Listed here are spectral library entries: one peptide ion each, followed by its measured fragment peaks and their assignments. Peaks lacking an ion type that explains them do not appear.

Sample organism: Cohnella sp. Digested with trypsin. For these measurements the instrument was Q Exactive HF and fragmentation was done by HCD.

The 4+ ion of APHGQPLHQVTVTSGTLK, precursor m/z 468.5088
101.0710	14	imm(Q)
110.0719	33	imm(H)
129.1022	72	y1-H2O+
130.0863	24	y1-NH3+
141.1025	15	a2+
147.1129	59	y1+
169.0977	17	b2+
189.0868	14	TS internal
201.1237	16	y4-NH3++
215.1395	15	TL internal
228.1353	14	QV internal
260.1972	43	y2+
418.2692	35	y4+
419.7198	19	b8++
483.7481	54	b9++
505.2983	96	y5+
533.2839	54	b10++
574.8019	86	b11-H2O++
583.8095	35	b11++
606.3458	100	y6+
624.3369	17	b12-H2O++
705.4144	18	y7+
838.4244	16	b8+
How sure: 99%

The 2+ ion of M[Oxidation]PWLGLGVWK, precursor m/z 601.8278
129.1025	63	y1-H2O+
130.0867	29	y1-NH3+
147.1135	71	y1+
159.0921	80	imm(W)
181.0976	34	b2-CH4SO+
245.0926	23	b2+
333.1932	89	y2+
343.1795	59	GVW internal
431.1787	41	b3+
528.3053	38	y9++
544.2561	25	b4+
569.8242	81	precursor-CH4SO++
592.8198	52	precursor-H2O++
659.3904	97	y6+
772.4752	100	y7+
958.5446	89	y8+
How sure: 99%

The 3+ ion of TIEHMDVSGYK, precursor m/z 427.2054
102.0557	13	imm(E)
110.0718	28	imm(H)
129.1025	38	y1-H2O+
130.0869	28	y1-NH3+
136.0762	24	imm(Y)
147.1133	30	y1+
187.1446	100	a2+
215.1402	15	b2+
249.0982	17	EH-H2O internal
267.1092	9	EH internal
454.2272	15	y4+
468.7167	23	y8++
524.2365	21	y9-H2O++
533.2417	9	y9++
553.3021	9	y5+
668.3265	11	y6+
799.3660	19	y7+
How sure: 99%